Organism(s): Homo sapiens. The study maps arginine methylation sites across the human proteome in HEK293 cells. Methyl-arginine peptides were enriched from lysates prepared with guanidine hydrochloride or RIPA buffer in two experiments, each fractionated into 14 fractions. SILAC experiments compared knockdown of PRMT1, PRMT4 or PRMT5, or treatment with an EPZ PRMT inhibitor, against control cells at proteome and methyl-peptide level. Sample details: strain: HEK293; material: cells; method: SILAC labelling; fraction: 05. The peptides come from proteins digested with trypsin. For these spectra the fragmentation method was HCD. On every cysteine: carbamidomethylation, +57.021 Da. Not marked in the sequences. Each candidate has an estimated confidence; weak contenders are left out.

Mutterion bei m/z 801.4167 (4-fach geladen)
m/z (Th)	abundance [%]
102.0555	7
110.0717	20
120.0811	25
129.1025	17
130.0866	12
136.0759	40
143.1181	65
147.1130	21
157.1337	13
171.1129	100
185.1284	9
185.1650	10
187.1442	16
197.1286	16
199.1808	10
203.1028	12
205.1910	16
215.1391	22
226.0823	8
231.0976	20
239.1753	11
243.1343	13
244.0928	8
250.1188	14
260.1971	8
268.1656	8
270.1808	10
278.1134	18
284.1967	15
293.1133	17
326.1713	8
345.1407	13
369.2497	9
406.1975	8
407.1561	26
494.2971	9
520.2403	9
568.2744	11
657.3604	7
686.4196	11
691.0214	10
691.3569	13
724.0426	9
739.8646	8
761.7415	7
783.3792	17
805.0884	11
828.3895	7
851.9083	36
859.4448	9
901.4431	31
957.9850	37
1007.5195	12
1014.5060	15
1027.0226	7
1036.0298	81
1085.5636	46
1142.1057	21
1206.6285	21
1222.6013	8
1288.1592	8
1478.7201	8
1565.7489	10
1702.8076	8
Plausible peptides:
- VALTENYELVGVIVHSGQAHAGHYYSFIK (confident, 99%)
Mods: none
Theoretical neutral mass: 3201.6247 Da
Precursor error: +4.0 ppm
Explained intensity: 91%
Protein match: Ubiquitin carboxyl-terminal hydrolase 24 (USP24, Q9UPU5)
Protein positions: 1948-1976
Explained peaks: imm E at 102.06; imm H at 110.07; imm F at 120.08; y1-H2O+ at 129.10; y1-NH3+ at 130.09; imm Y at 136.08; a2+ at 143.12; y1+ at 147.11; int AL-CO at 157.13; b2+ at 171.11; int AL at 185.13; int LT-CO at 187.14; int LT-H2O at 197.13; int TE-CO at 203.10; int LT at 215.14; int EN-H2O at 226.08; int TE at 231.10; int EL at 243.13; int EN at 244.09; int NY-CO at 250.12; y2+ at 260.20; int LVG at 270.18; int NY at 278.11; b3+ at 284.20; int YE at 293.11; int TEN at 345.14; int LVGV at 369.25; int YEL at 406.20; int ENY at 407.16; y4+ at 494.30; int NYEL at 520.24; y15+++ at 568.27; y5+ at 657.36; y19+++ at 691.02; y19+++ iso1 at 691.36; y20+++ at 724.04; y13++ at 739.86; y21+++ at 761.74; y14++ at 783.38; y15++ at 851.91; y16++ at 901.44; y17++ at 957.99; y18++ at 1007.52; y8+ at 1014.51; y19-H2O++ at 1027.02; y19++ at 1036.03; y20++ at 1085.56; y21++ at 1142.11; y22++ at 1206.63; y10+ at 1222.60; y23++ at 1288.16; y13+ at 1478.72; y14+ at 1565.75; y15+ at 1702.81